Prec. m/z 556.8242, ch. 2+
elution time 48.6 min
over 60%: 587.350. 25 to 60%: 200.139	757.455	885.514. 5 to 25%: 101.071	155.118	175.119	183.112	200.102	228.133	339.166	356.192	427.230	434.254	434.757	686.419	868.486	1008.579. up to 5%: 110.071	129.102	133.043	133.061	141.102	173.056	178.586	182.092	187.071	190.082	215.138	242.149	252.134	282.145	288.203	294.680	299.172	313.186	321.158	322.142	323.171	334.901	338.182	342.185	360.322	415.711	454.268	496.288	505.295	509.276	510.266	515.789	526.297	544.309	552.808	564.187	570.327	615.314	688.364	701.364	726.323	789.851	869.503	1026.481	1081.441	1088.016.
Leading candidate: NLQAVPTTIR (0.99)
Monoisotopic mass: 1111.6350 Da; Precursor error: -1.0 ppm; Matched intensity: 78%; Bond coverage: 6 of 9; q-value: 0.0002; Protein match: Dynein heavy chain at 16F (Dhc16F, Q9VWZ3); Residues: 1664-1673; Taxon: Drosophila melanogaster
Fragment annotation: 101.071: imm(Q); 175.119: y1; 200.102: QA internal; 200.139: a2; 215.138: TI internal; 228.133: b2; 242.149: LQ internal; 288.203: y2; 299.172: QAV internal; 313.186: LQA internal; 338.182: b3-H2O; 339.166: b3-NH3; 356.192: b3; 427.230: b4; 434.254: y8-H2O++; 509.276: b5-NH3; 526.297: b5; 570.327: y5-NH3; 587.350: y5; 686.419: y6; 757.455: y7; 868.486: y8-NH3; 885.514: y8

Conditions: Organism of origin: Drosophila melanogaster. Sample conditions: strain: w1118; material: sperm from seminal vesicles; time: 7 days old; medium: cornmeal medium. Proteolytic enzyme: trypsin. Spectra were acquired on Q Exactive.